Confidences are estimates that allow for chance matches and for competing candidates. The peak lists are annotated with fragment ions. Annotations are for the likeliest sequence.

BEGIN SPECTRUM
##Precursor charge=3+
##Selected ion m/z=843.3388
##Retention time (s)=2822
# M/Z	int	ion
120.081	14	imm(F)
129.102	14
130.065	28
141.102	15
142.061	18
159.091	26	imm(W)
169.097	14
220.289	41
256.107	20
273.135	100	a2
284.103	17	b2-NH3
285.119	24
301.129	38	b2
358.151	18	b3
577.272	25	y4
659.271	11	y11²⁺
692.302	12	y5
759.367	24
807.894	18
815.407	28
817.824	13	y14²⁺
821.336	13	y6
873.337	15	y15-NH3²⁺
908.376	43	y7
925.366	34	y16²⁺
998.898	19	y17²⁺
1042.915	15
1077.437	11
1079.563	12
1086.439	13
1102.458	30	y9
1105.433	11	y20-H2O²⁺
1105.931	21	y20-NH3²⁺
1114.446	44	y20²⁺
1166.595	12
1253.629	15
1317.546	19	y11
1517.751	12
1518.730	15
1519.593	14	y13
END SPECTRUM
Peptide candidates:
  NWGSSFSQDSDSQGHSEDSERW, probability 99%
Mods: none | Chemical formula: C104H142N32O43 | Theoretical neutral mass: 2526.9909 Da | Precursor error: +1.5 ppm | Share of listed intensity explained: 61% | Backbone bonds with an ion: 12 of 21 | Source protein: Filaggrin (FLG, P20930) | Measured neutral mass: 2526.995 Da | Peptide ends: one end was not made by the enzyme

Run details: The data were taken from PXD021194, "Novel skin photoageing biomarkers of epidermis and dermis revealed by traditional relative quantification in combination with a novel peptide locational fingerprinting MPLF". Biological source: Homo sapiens. Sample conditions: material: skin epidermis. The protease here was trypsin. Spectra from Q Exactive, fragmentation method HCD.